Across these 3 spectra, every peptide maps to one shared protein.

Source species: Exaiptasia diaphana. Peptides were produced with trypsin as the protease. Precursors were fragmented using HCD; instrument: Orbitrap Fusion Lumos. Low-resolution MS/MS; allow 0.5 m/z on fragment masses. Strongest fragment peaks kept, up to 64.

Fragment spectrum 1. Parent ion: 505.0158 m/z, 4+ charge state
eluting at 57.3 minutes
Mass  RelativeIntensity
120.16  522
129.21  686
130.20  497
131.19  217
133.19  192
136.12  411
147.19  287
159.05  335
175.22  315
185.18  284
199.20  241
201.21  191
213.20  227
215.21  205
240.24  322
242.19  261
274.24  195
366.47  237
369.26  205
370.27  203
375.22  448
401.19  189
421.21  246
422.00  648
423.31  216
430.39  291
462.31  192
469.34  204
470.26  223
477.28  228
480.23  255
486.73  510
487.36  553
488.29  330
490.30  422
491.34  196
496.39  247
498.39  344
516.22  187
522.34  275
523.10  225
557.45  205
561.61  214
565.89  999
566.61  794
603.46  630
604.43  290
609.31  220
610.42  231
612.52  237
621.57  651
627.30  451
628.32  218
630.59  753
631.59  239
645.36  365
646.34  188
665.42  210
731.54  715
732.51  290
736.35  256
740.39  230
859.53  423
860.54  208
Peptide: EKEEELESALQKLDSLR
Estimated confidence: 99%
Also possible: none found
Peaks accounted for: y10++ at 565.89 | y11++ at 630.59 | y6 at 731.54 | y5 at 603.46 | y8++ at 486.73 | b5-H2O at 627.30 | y3 at 375.22 | y7 at 859.53 | y4 at 490.30 | b5 at 645.36 | b2-H2O at 240.24 | y1 at 175.22 | y7++ at 430.39 | y6 M+1 at 732.51 | y5 M+1 at 604.43 | y9++ at 522.34 | y6++ at 366.47 | b6-H2O at 740.39 | y7 M+1 at 860.54 | b3-H2O at 369.26 | b5 M+1 at 646.34 | b4 at 516.22

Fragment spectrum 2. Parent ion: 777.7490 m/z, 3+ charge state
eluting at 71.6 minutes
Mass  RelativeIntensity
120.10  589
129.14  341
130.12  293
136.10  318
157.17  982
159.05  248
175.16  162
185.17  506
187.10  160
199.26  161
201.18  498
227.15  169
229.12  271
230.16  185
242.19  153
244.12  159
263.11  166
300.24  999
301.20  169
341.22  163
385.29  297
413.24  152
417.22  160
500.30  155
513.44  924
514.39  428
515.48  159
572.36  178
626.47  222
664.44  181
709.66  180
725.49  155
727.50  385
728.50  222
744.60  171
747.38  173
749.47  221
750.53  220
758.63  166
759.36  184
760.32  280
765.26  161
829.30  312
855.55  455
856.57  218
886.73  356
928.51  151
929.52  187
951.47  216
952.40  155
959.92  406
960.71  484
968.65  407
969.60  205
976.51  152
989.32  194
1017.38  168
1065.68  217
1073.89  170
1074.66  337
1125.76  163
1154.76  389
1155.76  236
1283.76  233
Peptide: AIDIFDSNTAEWLQTIPLRK
Estimated confidence: 99%
Also possible: none found
Peaks accounted for: b3 at 300.24 | a2 at 157.17 | y4 at 513.44 | immonium F at 120.10 | b2 at 185.17 | y7 at 855.55 | y4 M+1 at 514.39 | y8 at 968.65 | y16++ at 959.92 | y9 at 1154.76 | y6 at 727.50 | y15++ at 886.73 | y1-H2O at 129.14 | y14++ at 829.30 | a4 at 385.29 | immonium W at 159.05 | y9 M+1 at 1155.76 | y10 at 1283.76 | y5 at 626.47 | y7 M+1 at 856.57 | y8 M+1 at 969.60 | b4 at 413.24

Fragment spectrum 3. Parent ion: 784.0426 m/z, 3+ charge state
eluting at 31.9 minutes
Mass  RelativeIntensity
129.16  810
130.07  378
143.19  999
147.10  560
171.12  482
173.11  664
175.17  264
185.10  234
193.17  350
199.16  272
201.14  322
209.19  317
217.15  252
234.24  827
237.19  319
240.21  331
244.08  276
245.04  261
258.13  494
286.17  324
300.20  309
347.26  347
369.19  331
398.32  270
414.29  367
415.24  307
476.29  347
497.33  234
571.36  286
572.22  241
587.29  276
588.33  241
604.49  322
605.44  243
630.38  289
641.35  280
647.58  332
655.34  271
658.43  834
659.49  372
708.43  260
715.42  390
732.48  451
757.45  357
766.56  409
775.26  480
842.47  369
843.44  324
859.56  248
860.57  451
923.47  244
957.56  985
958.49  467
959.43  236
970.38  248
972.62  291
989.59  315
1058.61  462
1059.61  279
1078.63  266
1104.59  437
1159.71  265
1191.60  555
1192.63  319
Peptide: SLGRPFPSDTTSDEQQQEISK
Estimated confidence: 99%
Also possible: none found
Peaks accounted for: b9 at 957.56 | b6 at 658.43 | y2 at 234.24 | y1-H2O at 129.16 | a2 at 173.11 | y1 at 147.10 | y10 at 1191.60 | b3 at 258.13 | b9 M+1 at 958.49 | b10 at 1058.61 | y7 at 860.57 | y6 at 732.48 | y9 at 1104.59 | b6 M+1 at 659.49 | b8 at 842.47 | b4 at 414.29 | y3 at 347.26 | y4 at 476.29 | b3-H2O at 240.21 | y5 at 604.49 | b2 at 201.14 | y10 M+1 at 1192.63 | y8 at 989.59 | a6 at 630.38 | b11-H2O++ at 571.36 | b6-NH3 at 641.35 | b10 M+1 at 1059.61 | y10-H2O++ or y5-NH3 at 587.29 | b11 at 1159.71 | y2-NH3 at 217.15

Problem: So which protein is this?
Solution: non-specific serine/threonine protein kinase (A0A913YF68).